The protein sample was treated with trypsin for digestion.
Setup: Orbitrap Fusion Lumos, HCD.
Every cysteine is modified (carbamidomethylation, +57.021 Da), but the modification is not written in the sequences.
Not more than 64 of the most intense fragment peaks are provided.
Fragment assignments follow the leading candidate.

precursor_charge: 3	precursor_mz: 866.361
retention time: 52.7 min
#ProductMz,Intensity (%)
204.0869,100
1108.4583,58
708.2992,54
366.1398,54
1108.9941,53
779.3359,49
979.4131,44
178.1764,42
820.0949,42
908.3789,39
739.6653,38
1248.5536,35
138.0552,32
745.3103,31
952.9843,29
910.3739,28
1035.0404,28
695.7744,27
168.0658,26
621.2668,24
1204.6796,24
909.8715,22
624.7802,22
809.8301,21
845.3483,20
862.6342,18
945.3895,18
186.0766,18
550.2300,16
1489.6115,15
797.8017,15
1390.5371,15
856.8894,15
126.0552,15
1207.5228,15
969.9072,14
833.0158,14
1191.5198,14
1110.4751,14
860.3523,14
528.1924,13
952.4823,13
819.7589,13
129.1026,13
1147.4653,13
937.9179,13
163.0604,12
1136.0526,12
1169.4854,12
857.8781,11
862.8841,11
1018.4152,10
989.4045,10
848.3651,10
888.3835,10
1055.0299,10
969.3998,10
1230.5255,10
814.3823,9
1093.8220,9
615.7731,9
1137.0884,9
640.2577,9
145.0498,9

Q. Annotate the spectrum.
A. 550.2300 [y(4)], 621.2668 [y(5)], 695.7744 [b(11)++], 708.2992 [y(6)], 745.3103 [b(12)++], 779.3359 [y(7)], 809.8301 [b(13)++], 845.3483 [b(14)++], 860.3523 [p-H2O+++], 908.3789 [y(8)], 909.8715 [b(15)++], 910.3739 [y(16)-NH3++], 945.3895 [b(16)++], 979.4131 [y(9)], 1018.4152 [b(8)], 1108.4583 [y(10)], 1147.4653 [b(9)], 1207.5228 [y(11)], 1390.5371 [b(11)], 1489.6115 [b(12)]

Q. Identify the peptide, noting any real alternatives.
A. KMQEEDQEEDQVEAEASADEMR
Assignment confidence: 0.99